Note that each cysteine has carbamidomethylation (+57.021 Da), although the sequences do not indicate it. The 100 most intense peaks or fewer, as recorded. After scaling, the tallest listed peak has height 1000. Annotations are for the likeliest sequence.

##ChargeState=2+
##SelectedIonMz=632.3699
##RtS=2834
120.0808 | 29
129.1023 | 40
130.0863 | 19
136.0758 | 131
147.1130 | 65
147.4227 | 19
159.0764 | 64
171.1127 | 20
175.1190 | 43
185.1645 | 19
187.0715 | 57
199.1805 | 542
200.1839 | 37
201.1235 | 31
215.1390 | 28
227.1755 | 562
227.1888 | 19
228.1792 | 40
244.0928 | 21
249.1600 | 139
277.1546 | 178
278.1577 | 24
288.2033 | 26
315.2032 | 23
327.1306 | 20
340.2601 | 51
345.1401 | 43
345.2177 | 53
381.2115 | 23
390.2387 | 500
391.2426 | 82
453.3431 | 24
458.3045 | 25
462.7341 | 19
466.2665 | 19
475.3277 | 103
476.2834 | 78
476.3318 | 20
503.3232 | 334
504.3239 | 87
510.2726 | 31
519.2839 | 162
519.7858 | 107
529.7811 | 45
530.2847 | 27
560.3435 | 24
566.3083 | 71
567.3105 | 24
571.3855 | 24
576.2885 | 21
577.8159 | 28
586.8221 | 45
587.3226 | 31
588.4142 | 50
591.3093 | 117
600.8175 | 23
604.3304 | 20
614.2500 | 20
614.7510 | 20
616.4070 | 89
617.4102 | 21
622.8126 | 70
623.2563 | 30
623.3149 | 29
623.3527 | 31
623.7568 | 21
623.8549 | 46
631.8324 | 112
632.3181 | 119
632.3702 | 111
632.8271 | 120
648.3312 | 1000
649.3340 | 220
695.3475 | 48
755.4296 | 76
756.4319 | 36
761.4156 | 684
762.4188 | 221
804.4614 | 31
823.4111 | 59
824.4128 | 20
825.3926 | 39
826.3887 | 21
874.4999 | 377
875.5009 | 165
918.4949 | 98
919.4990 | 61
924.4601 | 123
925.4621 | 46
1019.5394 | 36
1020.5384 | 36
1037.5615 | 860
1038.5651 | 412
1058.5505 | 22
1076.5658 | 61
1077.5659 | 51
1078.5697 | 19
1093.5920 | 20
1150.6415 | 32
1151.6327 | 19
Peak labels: 175.12: y1 +R, 288.20: y2 +L, 476.28: y4 +ST, 591.31: y5 +D, 648.33: y6 +G, 761.42: y7 +L, 381.21: y7++, 874.50: y8 +L, 1037.56: y9 +Y, 519.28: y9++, 1150.64: y10 +I, 227.18: b2 +LI, 390.24: b3 +Y, 503.32: b4 +L, 616.41: b5 +L, 1020.54: y9-NH3, 199.18: a2, 475.33: a4, 588.41: a5, 623.85: precursor-NH3++, 632.37: precursor++, 171.11: int(LG), 215.14: int(TL), 249.16: int(IY-CO), 277.15: int(IY), 136.08: imm(Y), 200.18: a2 isotope, 228.18: b2 isotope, 278.16: int(IY) isotope, 391.24: b3 isotope, 476.33: a4 isotope, 504.32: b4 isotope, 519.79: y9++ isotope, 617.41: b5 isotope, 649.33: y6 isotope, 762.42: y7 isotope, 875.50: y8 isotope, 1038.57: y9 isotope
Candidates, best first:
1) LIYLLGDSTLR	high, 99%
PTMs: none; Theoretical neutral mass: 1262.7234 Da; Explained intensity: 75%; Backbone bonds with an ion: 9 of 10; Residues whose order the peaks leave open: S8-T9

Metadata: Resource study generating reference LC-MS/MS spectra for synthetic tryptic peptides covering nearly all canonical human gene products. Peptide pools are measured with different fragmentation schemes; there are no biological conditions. The spectra were recorded with HCD fragmentation. Sample: chemically synthesised peptides.